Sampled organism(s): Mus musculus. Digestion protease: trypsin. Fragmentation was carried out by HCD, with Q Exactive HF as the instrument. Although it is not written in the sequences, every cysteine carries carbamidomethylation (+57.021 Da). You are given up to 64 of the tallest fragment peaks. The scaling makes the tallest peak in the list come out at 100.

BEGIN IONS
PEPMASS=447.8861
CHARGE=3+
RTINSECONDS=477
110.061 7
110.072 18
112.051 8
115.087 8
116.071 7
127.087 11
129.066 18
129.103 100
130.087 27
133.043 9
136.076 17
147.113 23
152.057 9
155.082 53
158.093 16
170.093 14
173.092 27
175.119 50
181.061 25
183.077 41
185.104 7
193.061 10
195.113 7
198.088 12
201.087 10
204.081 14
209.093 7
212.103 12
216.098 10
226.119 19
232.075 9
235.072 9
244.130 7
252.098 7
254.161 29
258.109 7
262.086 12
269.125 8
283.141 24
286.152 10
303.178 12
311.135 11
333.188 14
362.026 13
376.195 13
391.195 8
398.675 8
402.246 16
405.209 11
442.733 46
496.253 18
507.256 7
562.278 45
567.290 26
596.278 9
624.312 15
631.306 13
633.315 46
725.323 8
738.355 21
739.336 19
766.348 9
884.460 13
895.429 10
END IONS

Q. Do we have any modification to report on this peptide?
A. No, none to report.

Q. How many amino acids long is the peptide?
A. It contains 13 residues.

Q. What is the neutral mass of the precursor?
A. The expression (m/z − 1.00728) × 3 evaluates to 1340.636 Da.

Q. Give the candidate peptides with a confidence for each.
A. EAGAEPRPESGNK (99%)

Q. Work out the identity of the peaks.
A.
- y(1)-H2O, 129.103
- y(1)-NH3, 130.087
- y(1), 147.113
- a(2), 173.092
- b(2)-H2O, 183.077
- b(2), 201.087
- y(2)-NH3, 244.130
- b(3), 258.109
- b(4)-H2O, 311.135
- y(4), 405.209
- y(8)++, 442.733
- y(9)++, 507.256
- y(11)-H2O++, 562.278
- internal PRPES, 567.290
- internal PRPESG, 624.312
- y(6), 631.306
- y(8), 884.460

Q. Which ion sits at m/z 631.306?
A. Assignment for m/z 631.306: y(6), i.e. the last 6 residues (PESGNK), charge 1+.

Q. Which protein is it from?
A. Alpha-1,2-mannosyltransferase ALG9 (Alg9, Q8VDI9), residues 37 to 49.